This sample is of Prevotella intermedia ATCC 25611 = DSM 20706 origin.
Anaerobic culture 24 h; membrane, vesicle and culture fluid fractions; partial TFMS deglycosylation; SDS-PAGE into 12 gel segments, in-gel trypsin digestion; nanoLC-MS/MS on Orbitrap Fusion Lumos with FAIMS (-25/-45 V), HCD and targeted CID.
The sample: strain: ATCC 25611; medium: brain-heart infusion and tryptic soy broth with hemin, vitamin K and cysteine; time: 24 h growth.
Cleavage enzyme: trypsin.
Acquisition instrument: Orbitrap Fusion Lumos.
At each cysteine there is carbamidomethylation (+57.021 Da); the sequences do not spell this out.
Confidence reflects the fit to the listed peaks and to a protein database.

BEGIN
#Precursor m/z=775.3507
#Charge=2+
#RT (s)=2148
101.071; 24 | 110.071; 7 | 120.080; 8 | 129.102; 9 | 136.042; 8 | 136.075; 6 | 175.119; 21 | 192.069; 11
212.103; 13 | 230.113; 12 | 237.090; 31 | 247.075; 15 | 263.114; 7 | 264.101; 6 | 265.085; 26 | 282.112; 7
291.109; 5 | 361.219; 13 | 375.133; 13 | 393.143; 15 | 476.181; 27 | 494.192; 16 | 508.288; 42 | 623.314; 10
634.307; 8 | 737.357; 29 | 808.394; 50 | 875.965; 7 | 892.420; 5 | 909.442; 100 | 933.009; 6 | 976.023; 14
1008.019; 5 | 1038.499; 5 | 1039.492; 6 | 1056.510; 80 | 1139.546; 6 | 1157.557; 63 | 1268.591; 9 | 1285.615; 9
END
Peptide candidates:
* M[Dioxidation]TQTFTANDFSVR 0.85
* other 0.15
Modified residues: dioxidation on M1; Chemical formula: C65H100N18O24S; Theoretical neutral mass: 1548.6879 Da; Share of listed intensity explained: 88%; Bonds covered: 10 of 12; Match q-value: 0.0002
Assignments: 175.119: y(1), 361.219: y(3), 508.288: y(4), 623.314: y(5), 737.357: y(6), 808.394: y(7), 909.442: y(8), 1056.510: y(9), 1157.557: y(10), 1285.615: y(11), 265.085: b(2), 393.143: b(3), 494.192: b(4), 892.420: y(8)-NH3, 1038.499: y(9)-H2O, 1039.492: y(9)-NH3, 1139.546: y(10)-H2O, 1268.591: y(11)-NH3, 634.307: y(11)-H2O++, 247.075: b(2)-H2O, 375.133: b(3)-H2O, 476.181: b(4)-H2O, 136.042: a(1), 237.090: a(2), 212.103: internal-TQ-H2O, 230.113: internal-TQ, 101.071: immonium Q, 120.080: immonium F